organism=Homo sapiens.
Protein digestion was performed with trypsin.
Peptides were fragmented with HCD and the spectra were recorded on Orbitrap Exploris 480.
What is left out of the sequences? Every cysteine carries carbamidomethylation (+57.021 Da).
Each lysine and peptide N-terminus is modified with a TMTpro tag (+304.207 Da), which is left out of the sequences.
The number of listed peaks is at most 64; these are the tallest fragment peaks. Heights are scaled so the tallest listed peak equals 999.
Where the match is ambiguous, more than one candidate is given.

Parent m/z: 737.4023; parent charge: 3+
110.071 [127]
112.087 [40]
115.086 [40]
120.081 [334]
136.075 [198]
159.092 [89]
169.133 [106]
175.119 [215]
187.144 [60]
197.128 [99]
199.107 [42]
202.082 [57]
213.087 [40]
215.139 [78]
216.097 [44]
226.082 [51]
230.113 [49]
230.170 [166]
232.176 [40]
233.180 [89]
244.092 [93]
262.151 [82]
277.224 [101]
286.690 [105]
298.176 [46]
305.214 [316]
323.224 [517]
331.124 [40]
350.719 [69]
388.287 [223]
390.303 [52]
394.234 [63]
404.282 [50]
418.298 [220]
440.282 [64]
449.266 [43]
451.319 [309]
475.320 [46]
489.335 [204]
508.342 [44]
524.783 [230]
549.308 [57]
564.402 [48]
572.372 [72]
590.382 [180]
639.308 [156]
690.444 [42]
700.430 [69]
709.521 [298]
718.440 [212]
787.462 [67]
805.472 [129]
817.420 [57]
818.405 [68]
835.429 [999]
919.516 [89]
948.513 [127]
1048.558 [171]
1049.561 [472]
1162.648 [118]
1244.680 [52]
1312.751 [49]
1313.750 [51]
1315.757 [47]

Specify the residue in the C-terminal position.
Arginine [R].

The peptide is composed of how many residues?
17 residues in total.

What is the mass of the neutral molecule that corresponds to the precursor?
Applying (m/z − 1.00728) × 3 yields 2209.185 Da.

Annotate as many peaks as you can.
mz,ion
175.12,y1
262.15,y2
639.31,y5
835.43,y7
948.51,y8
1049.56,y9
1162.65,y10
418.30,b1
489.34,b2
590.38,b3
718.44,b4
805.47,b5
919.52,b6
1048.56,b7
817.42,y7-H2O
818.41,y7-NH3
572.37,b3-H2O
700.43,b4-H2O
787.46,b5-H2O
1244.68,b9-H2O
390.30,a1
690.44,a4
169.13,int PV-CO
187.14,int IT-CO
197.13,int PV
202.08,int SN
215.14,int IT
216.10,int QS
226.08,int NE-H2O
230.11,int TQ
244.09,int NE
298.18,int PVT
331.12,int SNE
112.09,immonium R-NH3
120.08,immonium F
305.21,whole tag

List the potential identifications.
LATQSNEITIPVTFESR (confidence 0.99)

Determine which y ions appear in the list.
y1, y2, y5, y7, y8, y9 and y10.

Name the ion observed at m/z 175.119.
m/z 175.119: y1, the last residue (R), charge 1+.

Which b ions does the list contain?
b1, b2, b3, b4, b5, b6 and b7.